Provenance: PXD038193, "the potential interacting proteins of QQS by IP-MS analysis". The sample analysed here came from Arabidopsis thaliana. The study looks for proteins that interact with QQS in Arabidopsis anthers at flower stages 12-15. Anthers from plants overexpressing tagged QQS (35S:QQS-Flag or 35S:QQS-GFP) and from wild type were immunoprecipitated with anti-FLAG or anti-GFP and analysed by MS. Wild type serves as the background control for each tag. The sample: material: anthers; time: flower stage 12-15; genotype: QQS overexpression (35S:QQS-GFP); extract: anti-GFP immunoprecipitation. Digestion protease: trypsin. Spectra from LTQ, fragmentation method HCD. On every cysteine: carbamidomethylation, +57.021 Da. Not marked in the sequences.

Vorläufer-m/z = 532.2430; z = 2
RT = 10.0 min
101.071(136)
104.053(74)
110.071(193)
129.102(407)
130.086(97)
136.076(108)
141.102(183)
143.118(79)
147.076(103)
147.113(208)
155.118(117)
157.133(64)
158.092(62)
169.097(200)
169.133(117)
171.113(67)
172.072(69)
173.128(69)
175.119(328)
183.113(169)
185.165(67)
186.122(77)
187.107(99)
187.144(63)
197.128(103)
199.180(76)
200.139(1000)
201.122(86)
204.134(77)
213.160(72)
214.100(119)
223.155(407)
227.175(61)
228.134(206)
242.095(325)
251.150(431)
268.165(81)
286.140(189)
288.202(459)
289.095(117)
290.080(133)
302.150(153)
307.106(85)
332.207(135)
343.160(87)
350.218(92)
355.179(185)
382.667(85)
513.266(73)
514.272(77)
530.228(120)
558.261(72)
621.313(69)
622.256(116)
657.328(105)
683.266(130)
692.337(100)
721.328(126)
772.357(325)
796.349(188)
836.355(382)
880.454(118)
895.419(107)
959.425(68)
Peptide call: NIDVEM[Oxidation]NGR
Probability correct: 98%
Modifications: oxidation on M6
Chemical formula: C41H70N14O17S
Monoisotopic mass: 1062.4764 Da
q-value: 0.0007
Observed mass: 1062.471 Da
Order not shown by the fragments: N1-I2, E5-G8
Peaks accounted for:
101.071(136) "none"
104.053(74) "immonium M"
110.071(193) "none"
129.102(407) "none"
130.086(97) "none"
136.076(108) "none"
141.102(183) "none"
143.118(79) "none"
147.076(103) "none"
147.113(208) "none"
155.118(117) "none"
157.133(64) "none"
158.092(62) "y1-NH3+"
169.097(200) "none"
169.133(117) "none"
171.113(67) "none"
172.072(69) "none"
173.128(69) "none"
175.119(328) "y1+"
183.113(169) "none"
185.165(67) "none"
186.122(77) "none"
187.107(99) "none"
187.144(63) "none"
197.128(103) "none"
199.180(76) "none"
200.139(1000) "a2+"
201.122(86) "none"
204.134(77) "none"
213.160(72) "none"
214.100(119) "none"
223.155(407) "none"
227.175(61) "none"
228.134(206) "b2+"
242.095(325) "none"
251.150(431) "none"
268.165(81) "none"
286.140(189) "none"
288.202(459) "none"
289.095(117) "none"
290.080(133) "none"
302.150(153) "none"
307.106(85) "none"
332.207(135) "none"
343.160(87) "b3+"
350.218(92) "none"
355.179(185) "none"
382.667(85) "none"
513.266(73) "none"
514.272(77) "none"
530.228(120) "none"
558.261(72) "y5-CH4SO+"
621.313(69) "none"
622.256(116) "y5+"
657.328(105) "y6-CH4SO+"
683.266(130) "none"
692.337(100) "none"
721.328(126) "y6+"
772.357(325) "y7-CH4SO+"
796.349(188) "none"
836.355(382) "y7+"
880.454(118) "none"
895.419(107) "none"
959.425(68) "none"